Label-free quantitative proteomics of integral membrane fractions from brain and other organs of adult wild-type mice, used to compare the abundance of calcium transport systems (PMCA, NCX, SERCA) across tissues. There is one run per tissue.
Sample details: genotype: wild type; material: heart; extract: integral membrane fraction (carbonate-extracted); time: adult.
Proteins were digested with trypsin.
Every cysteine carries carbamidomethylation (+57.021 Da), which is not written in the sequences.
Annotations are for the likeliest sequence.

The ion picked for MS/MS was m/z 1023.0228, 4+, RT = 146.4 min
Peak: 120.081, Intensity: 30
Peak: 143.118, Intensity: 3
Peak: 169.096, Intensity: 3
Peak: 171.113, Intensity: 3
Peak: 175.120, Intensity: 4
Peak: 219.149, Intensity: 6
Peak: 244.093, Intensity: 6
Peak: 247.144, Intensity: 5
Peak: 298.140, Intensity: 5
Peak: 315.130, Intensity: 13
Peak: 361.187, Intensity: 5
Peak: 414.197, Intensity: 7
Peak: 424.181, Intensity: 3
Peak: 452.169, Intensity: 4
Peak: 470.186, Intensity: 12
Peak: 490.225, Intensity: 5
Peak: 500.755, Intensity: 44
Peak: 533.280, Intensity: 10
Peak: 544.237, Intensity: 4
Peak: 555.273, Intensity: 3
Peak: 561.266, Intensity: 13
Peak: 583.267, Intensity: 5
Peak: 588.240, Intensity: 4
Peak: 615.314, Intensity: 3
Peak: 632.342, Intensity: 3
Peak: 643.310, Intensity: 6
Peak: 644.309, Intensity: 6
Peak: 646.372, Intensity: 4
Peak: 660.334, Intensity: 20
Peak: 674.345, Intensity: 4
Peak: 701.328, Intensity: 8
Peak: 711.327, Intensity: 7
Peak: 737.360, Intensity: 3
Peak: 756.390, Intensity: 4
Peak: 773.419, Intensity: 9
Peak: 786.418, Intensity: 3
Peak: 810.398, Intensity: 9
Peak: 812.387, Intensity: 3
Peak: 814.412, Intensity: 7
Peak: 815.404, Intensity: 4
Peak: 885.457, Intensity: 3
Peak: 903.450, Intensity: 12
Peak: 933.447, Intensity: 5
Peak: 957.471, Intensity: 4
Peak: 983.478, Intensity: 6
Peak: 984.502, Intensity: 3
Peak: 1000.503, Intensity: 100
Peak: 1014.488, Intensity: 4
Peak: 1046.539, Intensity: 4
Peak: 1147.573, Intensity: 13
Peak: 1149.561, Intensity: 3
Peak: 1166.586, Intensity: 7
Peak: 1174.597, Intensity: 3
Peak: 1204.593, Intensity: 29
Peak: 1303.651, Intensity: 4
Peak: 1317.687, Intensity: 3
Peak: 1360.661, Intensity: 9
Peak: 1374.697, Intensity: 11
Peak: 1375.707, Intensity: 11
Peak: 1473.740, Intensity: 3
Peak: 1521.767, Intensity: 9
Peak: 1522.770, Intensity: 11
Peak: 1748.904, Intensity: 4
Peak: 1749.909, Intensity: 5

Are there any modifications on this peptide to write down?
None to report.

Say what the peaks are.
- y1, 175.120
- y5, 533.280
- y6, 646.372
- y8, 903.450
- y9, 1000.503
- y9^2, 500.755
- y10, 1147.573
- y11, 1204.593
- y12, 1317.687
- y13, 1374.697
- y14, 1521.767
- y17, 1748.904
- b2, 247.144
- b3, 361.187
- b4, 490.225
- b5, 561.266
- b6, 660.334
- b7, 773.419
- b8, 933.447
- b9, 1046.539
- b10, 1174.597
- b12, 1360.661
- b13, 1473.740
- y9-NH3, 983.478
- b5-NH3, 544.237
- b6-NH3, 643.310
- b7-NH3, 756.390
- a2, 219.149
- a6, 632.342
- AV-CO internal, 143.118
- PA internal, 169.096
- AV internal, 171.113
- NE internal, 244.093
- PAE internal, 298.140
- NEA internal, 315.130
- VNEA internal, 414.197
- PAEGD internal, 470.186
- F immonium, 120.081
- y13 M+1, 1375.707
- y14 M+1, 1522.770
- y17 M+1, 1749.909

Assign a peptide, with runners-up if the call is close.
FVNEAVLCLQEGILATPAEGDIGAVFGLGFPPCLGGPFR, probability 0.99

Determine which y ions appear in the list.
y1, y5, y6, y8, y9, y10, y11, y12, y13, y14 and y17.

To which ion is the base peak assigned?
m/z 1000.503, ion y9, the last 9 residues (PPCLGGPFR), charge 1+.

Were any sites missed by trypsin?
The peptide contains none.